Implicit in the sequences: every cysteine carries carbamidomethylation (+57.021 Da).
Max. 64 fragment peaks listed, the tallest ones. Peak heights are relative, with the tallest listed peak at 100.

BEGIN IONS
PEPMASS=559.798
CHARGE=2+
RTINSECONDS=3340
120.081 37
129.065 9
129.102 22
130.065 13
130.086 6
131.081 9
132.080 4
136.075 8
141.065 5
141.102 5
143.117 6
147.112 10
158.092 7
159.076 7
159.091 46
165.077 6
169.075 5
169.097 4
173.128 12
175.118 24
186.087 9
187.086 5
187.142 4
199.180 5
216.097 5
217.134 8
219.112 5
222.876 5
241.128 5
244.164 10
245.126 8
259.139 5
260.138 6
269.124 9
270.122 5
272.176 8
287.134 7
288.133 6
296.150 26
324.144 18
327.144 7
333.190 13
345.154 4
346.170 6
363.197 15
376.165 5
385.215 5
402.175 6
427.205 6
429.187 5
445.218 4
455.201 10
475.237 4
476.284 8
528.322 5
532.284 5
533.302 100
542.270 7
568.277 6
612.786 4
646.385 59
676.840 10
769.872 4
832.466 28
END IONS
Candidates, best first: {"AGGTWLGISTR": "99%"}
Mods: none
Molecular formula: C49H79N15O15
Calculated monoisotopic mass: 1117.5880 Da
Backbone bonds with an ion: 8 of 10
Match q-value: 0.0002
Protein: Transport and Golgi organization 2 homolog (Tango2, P54797)
Protein positions: 57-67
Organism: Mus musculus
Measured neutral mass: 1117.581 Da
Residues whose order the peaks leave open: A1-G2, S9-T10
Fragment matches:
129.065,b2
131.081,internal-GT-CO
141.065,internal-GT-H2O
158.092,a3
159.076,internal-GT
159.091,immonium W
175.118,y1
186.087,b3
216.097,internal-GGT
259.139,y2-NH3
260.138,internal-TW-CO
269.124,b4-H2O
270.122,internal-TW-H2O
287.134,b4
288.133,internal-TW
327.144,internal-GTW-H2O
345.154,internal-GTW
346.170,y3-NH3
363.197,y3
402.175,internal-GGTW
455.201,b5-H2O
476.284,y4
533.302,y5
646.385,y6
832.466,y7

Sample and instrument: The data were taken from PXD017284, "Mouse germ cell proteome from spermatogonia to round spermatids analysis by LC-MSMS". The sample derives from Mus musculus. Sample conditions: material: male germ cells; fraction: fraction 5. The enzyme used for digestion was trypsin. Instrument: Q Exactive HF; fragmentation: HCD.